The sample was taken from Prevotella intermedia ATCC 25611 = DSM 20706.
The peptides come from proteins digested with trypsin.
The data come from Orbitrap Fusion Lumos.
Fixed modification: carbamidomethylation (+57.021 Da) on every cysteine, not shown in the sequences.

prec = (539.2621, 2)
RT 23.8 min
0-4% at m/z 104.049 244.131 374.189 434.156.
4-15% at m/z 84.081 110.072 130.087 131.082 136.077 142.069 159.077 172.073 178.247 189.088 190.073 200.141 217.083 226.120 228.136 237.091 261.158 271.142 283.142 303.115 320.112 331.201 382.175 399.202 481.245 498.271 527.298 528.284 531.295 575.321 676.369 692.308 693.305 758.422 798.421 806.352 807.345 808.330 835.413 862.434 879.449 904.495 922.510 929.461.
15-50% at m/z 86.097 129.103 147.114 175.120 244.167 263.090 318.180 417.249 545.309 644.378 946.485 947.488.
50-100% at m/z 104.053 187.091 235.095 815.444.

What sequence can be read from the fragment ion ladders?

Since the precursor at m/z 539.2621 has charge 2+, its neutral mass is 1076.510 Da.

y series, C-terminal residue first, counted from water plus a proton (19.018):
y1 147.114: +128.096 = K
y2 261.158: +114.044 = N
y3 318.180: +57.022 = G
y4 417.249: +99.069 = V
y5 545.309: +128.060 = Q
y6 644.378: +99.069 = V
y7 758.422: +114.044 = N
y8 815.444: +57.022 = G
y9 946.485: +131.041 = M
Remaining mass between the last y ion and MH+: 131.03 = M

b ladder (N-terminus first), start = proton (1.007):
b2 263.090: +262.083 = a gap that could be D + F, or M + M
b3 320.112: +57.022 = G
b4 434.156: +114.044 = N

The peptide MMGNVQVGNK is the match, with a theoretical mass of 1076.511 Da.

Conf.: 99%
Peaks accounted for: K-NH3 immonium 84.08; M immonium 104.05; y1-H2O 129.10; y1-NH3 130.09; y1 147.11; int(GN) 172.07; int(VQ-CO) 200.14; int(VQ) 228.14; a2 235.10; y2-NH3 244.13; y2 261.16; b2 263.09; int(GNV) 271.14; int(MGN) 303.12; y3 318.18; b3 320.11; int(GNVQ) 399.20; y4 417.25; b4 434.16; y5-NH3 528.28; y5 545.31; y6 644.38; y7 758.42; y8-NH3 798.42; y8 815.44; y9-NH3 929.46; y9 946.49; y9 13C 947.49